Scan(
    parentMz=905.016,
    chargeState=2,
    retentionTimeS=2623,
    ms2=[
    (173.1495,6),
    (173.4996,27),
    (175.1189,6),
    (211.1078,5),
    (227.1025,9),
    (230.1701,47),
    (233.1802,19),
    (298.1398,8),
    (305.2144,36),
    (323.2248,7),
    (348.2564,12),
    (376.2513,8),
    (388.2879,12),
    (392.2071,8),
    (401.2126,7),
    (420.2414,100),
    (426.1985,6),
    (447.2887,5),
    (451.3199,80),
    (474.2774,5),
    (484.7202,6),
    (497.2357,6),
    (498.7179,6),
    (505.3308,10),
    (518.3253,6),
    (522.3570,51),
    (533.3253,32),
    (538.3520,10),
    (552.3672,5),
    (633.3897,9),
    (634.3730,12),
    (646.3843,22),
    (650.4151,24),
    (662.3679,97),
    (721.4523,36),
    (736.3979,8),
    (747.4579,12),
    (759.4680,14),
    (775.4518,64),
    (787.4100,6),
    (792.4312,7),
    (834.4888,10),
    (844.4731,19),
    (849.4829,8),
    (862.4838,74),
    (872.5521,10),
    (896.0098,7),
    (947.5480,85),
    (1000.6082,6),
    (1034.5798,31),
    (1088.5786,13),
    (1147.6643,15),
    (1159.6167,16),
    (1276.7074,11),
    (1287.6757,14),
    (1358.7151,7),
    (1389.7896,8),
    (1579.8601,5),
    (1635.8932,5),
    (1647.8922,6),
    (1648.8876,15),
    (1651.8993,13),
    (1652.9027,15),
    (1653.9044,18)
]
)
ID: (tmtpro)-DIELSPEAQAK(tmtpro)
Confidence: 0.99
PTMs: a TMTpro tag on the N-terminus and a TMTpro tag on K11; Formula: C67[13C]14H135N15[15N]4O26; Calculated monoisotopic mass: 1808.0177 Da; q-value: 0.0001; Protein match: Monofunctional C1-tetrahydrofolate synthase, mitochondrial (Mthfd1l, B2GUZ3); Residues: 880-890; Species: Rattus norvegicus; Precursor neutral mass: 1808.017 Da
Peak identities:
mz,ion
227.10,internal PE
298.14,internal PEA
305.21,whole tag
420.24,b1
426.20,internal PEAQ
451.32,y1
474.28,y6^2
497.24,internal PEAQA
505.33,a2
522.36,y2
533.33,b2
633.39,y3-NH3
634.37,a3
650.42,y3
662.37,b3
721.45,y4
747.46,a4
775.45,b4
834.49,a5
844.47,b5-H2O
862.48,b5
896.01,p-H2O^2
947.55,y6
1034.58,y7
1088.58,b7
1147.66,y8
1159.62,b8
1276.71,y9
1287.68,b9
1358.72,b10
1389.79,y10

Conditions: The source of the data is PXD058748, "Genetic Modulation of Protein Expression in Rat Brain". Sample origin: Rattus norvegicus. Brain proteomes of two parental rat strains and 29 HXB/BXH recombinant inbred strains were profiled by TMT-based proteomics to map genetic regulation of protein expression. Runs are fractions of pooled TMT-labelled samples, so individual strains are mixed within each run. Experimental condition: material: whole brain. Digestion enzyme: trypsin. Note that the data were acquired on Orbitrap Fusion with HCD fragmentation.